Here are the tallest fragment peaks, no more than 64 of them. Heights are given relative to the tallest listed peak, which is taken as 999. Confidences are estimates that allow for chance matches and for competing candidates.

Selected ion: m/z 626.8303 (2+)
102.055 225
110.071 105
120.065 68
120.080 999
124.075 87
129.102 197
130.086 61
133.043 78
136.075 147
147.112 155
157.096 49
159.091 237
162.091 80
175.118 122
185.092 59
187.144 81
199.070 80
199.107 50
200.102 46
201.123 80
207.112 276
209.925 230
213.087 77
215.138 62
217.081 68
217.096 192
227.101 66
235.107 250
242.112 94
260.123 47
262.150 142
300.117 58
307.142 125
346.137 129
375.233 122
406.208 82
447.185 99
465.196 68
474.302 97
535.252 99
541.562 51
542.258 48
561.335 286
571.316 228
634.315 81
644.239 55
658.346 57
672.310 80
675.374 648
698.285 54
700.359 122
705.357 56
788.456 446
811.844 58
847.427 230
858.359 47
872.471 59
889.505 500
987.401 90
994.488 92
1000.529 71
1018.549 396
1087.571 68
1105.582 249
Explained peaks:
175.118  y1
262.150  y2
375.233  y3
474.302  y4
561.335  y5
675.374  y6
788.456  y7
889.505  y8
1018.549  y9
1105.582  y10
235.107  b2
465.196  b4
658.346  y6-NH3
1000.529  y9-H2O
1087.571  y10-H2O
217.096  b2-H2O
346.137  b3-H2O
447.185  b4-H2O
207.112  a2
187.144  TL-CO internal
199.070  SE-H2O internal
201.123  IS internal
215.138  TL internal
217.081  SE internal
102.055  E immonium
120.080  F immonium
Candidates, best first:
1) FSETLNSVISR, probability 99%
Modifications: none; Chemical formula: C54H89N15O19; Monoisotopic mass: 1251.6459 Da; Precursor mass error: +0.1 ppm; Bond coverage: 10 of 10; From protein: Major antigen-like (LOC116302482, A0A6P8ILJ0); Precursor neutral mass: 1251.646 Da

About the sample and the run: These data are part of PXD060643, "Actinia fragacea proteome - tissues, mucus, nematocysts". The sample under study is from Actinia fragacea. Sample conditions: extract: SDT buffer protein extract, trypsin digest. The peptides result from digestion with trypsin. The spectra were recorded on Q Exactive HF.